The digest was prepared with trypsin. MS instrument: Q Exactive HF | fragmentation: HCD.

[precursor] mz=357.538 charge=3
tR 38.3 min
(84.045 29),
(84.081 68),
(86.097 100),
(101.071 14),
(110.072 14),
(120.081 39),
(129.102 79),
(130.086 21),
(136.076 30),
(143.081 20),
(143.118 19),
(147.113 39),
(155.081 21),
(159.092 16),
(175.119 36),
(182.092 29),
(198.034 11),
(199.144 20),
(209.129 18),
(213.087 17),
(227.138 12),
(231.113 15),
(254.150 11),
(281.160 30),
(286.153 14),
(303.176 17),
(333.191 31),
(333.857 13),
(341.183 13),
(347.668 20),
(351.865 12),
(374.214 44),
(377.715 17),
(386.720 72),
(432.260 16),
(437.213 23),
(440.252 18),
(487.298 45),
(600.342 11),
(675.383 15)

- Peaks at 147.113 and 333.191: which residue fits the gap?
  The two peaks differ by 186.078; this matches tryptophan (W), residue mass 186.079.

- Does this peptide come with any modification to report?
  No, nothing to report.

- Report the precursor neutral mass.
  1069.592 Da; that is (m/z − 1.00728) times 3.

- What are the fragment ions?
  y1 +K at 147.113, y2 +W at 333.191, y3 +V at 432.260, y5 +DK at 675.383, y6^2 +P at 386.720, y1-H2O at 129.102, y1-NH3 at 130.086, y6-H2O^2 at 377.715, b2-H2O at 182.092, b3-H2O at 281.160, a1 at 101.071, precursor-NH3^3 at 351.865, PDK internal at 341.183, VPDK internal at 440.252, immonium Q-NH3 at 84.045, immonium K-NH3 at 84.081, immonium W at 159.092

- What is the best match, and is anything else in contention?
  QAVPDKVWK
Match probability: 99%

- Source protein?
  Cadherin-13 (CDH13, P55290), residues 625 to 633.

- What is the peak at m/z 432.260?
  The peak at m/z 432.260 comes from y3, that is, the last 3 residues (VWK), charge 1+.

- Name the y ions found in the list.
  y1, y2, y3, y5 and y6.